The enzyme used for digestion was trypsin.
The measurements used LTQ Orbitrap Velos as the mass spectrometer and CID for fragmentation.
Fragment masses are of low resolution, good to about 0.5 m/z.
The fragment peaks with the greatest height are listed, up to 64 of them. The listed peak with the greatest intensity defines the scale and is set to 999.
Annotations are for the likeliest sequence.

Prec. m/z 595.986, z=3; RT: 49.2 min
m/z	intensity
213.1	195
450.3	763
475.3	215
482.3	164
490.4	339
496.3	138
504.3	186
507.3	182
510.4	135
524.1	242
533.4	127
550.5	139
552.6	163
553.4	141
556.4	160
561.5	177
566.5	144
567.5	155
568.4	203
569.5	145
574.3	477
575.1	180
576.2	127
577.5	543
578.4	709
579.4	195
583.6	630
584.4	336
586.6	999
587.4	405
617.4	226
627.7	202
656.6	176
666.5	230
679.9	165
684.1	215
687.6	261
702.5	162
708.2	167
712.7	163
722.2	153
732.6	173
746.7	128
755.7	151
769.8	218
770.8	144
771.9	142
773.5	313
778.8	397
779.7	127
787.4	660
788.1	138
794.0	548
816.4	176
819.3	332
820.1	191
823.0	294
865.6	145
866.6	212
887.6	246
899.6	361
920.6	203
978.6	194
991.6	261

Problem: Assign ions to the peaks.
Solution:
* 475.3 = y4
* 574.3 = y5 +V
* 687.6 = y6 +L
* 899.6 = y8 +PD
* 450.3 = y8(2+)
* 507.3 = y9(2+) +N
* 722.2 = y14(2+)
* 787.4 = y15(2+) +M
* 702.5 = b7
* 773.5 = b8 +A
* 887.6 = b9 +N
* 550.5 = b11(2+) +PD
* 656.6 = b13(2+) +LV
* 556.4 = y5-18
* 504.3 = a5
* 575.1 = y5+i

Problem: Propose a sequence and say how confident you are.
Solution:
- VIMSTGLANPDLVEQAK (prob. 0.99)

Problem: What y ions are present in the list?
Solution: y4, y5, y6, y8, y9, y14 and y15.

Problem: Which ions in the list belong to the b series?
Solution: b7, b8, b9, b11 and b13.

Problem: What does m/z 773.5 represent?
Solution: m/z 773.5 corresponds to b8, i.e. the first 8 residues (VIMSTGLA), charge 1+.